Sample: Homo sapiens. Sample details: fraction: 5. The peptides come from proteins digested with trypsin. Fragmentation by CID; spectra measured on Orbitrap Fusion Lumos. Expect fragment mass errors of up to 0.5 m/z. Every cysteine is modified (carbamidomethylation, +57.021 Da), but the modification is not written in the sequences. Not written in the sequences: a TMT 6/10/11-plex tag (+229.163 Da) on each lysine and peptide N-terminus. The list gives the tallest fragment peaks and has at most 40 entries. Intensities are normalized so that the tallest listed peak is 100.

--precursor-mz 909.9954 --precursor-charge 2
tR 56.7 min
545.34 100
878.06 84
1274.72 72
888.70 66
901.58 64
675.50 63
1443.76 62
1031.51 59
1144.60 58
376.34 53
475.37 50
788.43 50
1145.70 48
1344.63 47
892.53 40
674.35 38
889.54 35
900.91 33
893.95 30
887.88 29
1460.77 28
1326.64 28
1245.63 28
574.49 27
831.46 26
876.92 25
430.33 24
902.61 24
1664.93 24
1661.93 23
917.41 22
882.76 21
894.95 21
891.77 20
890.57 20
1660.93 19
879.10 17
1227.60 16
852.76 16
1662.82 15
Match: EADENENITVVK (prob. 0.99)
Chemical formula: C72[13C]8H133N17[15N]2O28 | Theoretical neutral mass: 1817.9777 Da | Precursor error: -0.8 ppm | Intensity explained: 61% | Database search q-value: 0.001 | Protein match: MICOS complex subunit MIC19 (CHCHD3, Q9NX63) | Location: 13-24 | Taxon: Homo sapiens | Observed mass: 1817.976 Da | Termini: one end was not made by the enzyme
Fragment ions: 376.34 = y1 | 475.37 = y2 | 574.49 = y3 | 675.50 = y4 | 902.61 = y6 | 1145.70 = y8 | 1274.72 = y9 | 1460.77 = y11 | 430.33 = b2 | 545.34 = b3 | 674.35 = b4 | 788.43 = b5 | 917.41 = b6 | 1031.51 = b7 | 1144.60 = b8 | 1245.63 = b9 | 1344.63 = b10 | 1443.76 = b11 | 1227.60 = b9-H2O | 1326.64 = b10-H2O | 900.91 = p-H2O²⁺